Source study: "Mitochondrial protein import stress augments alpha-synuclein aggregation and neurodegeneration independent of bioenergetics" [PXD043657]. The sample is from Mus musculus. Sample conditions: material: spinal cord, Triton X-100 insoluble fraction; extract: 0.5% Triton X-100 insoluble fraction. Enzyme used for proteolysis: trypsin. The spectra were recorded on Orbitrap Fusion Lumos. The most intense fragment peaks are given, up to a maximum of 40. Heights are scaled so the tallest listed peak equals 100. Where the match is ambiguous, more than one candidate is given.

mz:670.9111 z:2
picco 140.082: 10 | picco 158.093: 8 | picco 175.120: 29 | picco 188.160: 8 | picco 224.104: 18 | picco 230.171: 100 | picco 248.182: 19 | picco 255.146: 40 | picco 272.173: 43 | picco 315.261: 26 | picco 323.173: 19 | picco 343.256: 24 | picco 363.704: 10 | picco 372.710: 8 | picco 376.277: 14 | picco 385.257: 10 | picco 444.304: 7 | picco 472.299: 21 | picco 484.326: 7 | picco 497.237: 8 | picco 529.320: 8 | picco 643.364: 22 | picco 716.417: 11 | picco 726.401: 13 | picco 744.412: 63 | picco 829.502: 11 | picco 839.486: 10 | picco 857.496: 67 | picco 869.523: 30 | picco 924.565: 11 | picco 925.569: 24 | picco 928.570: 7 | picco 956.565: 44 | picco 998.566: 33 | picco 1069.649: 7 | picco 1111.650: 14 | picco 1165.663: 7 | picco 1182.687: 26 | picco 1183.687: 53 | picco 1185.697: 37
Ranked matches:
1. [+229.1629]-IEGNTLVIPR | very high
Mods: a TMT 6/10/11-plex tag on the N-terminus | Formula: C57[13C]4H106N15[15N]O17 | Calculated mass: 1339.8026 Da | Mass error: +3.7 ppm | Intensity explained: 69% | Backbone bonds with an ion: 9 of 9 | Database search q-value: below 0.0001 | From protein: Basement membrane-specific heparan sulfate proteoglycan core protein (Hspg2, Q05793) | Residues: 2579-2588 | Species: Mus musculus | Observed mass: 1339.808 Da
Matched peaks:
picco 140.082: 10 unknown | picco 158.093: 8 y1-NH3 | picco 175.120: 29 y1 | picco 188.160: 8 unknown | picco 224.104: 18 unknown | picco 230.171: 100 intact tag | picco 248.182: 19 unknown | picco 255.146: 40 y2-NH3 | picco 272.173: 43 y2 | picco 315.261: 26 a1 | picco 323.173: 19 unknown | picco 343.256: 24 b1 | picco 363.704: 10 unknown | picco 372.710: 8 unknown | picco 376.277: 14 unknown | picco 385.257: 10 y3 | picco 444.304: 7 a2 | picco 472.299: 21 b2 | picco 484.326: 7 y4 | picco 497.237: 8 unknown | picco 529.320: 8 b3 | picco 643.364: 22 b4 | picco 716.417: 11 a5 | picco 726.401: 13 b5-H2O | picco 744.412: 63 b5 | picco 829.502: 11 a6 | picco 839.486: 10 b6-H2O | picco 857.496: 67 b6 | picco 869.523: 30 y8 | picco 924.565: 11 unknown | picco 925.569: 24 unknown | picco 928.570: 7 a7 | picco 956.565: 44 b7 | picco 998.566: 33 y9 | picco 1069.649: 7 b8 | picco 1111.650: 14 unknown | picco 1165.663: 7 unknown | picco 1182.687: 26 unknown | picco 1183.687: 53 unknown | picco 1185.697: 37 unknown